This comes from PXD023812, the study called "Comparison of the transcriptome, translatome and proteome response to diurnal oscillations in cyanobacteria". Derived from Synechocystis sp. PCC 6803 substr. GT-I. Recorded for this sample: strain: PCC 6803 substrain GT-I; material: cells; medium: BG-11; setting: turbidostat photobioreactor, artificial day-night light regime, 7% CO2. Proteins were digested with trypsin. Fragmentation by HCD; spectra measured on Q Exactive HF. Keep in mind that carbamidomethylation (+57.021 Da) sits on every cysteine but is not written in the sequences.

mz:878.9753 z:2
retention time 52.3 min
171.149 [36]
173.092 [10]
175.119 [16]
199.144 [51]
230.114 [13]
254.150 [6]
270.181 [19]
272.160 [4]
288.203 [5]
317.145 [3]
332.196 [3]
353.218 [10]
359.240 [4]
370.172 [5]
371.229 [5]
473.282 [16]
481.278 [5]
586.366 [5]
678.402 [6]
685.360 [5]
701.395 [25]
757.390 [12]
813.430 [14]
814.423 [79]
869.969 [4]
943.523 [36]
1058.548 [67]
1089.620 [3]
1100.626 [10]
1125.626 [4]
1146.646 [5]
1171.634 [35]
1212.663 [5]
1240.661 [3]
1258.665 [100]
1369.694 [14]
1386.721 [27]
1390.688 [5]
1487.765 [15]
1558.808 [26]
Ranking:
1. VVATQSLDELS(+27.99)INAIR | 90%
Modifications: formylation on S11; Precursor error: -0.4 ppm; Share of listed intensity explained: 89%; Bond coverage: 13 of 15; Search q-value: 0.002; Protein's organism: Synechocystis sp.; Precursor neutral mass: 1755.936 Da
Annotated peaks:
| m/z | ion |
|---|---|
| 171.15 | a2 |
| 173.09 | internal AT |
| 175.12 | y1 |
| 199.14 | b2 |
| 230.11 | internal TQ |
| 254.15 | internal VAT-18 |
| 270.18 | b3 |
| 272.16 | internal VAT |
| 288.20 | y2 |
| 317.15 | internal TQS |
| 353.22 | b4-18 |
| 359.24 | y3 |
| 371.23 | b4 |
| 473.28 | y4 |
| 481.28 | b5-18 |
| 586.37 | y5 |
| 701.40 | y6 |
| 814.42 | b8 |
| 869.97 | precursor-18^2+ |
| 943.52 | y8 |
| 1058.55 | y9 |
| 1171.63 | y10 |
| 1240.66 | y11-18 |
| 1258.67 | y11 |
| 1369.69 | y12-17 |
| 1386.72 | y12 |
| 1487.77 | y13 |
| 1558.81 | y14 |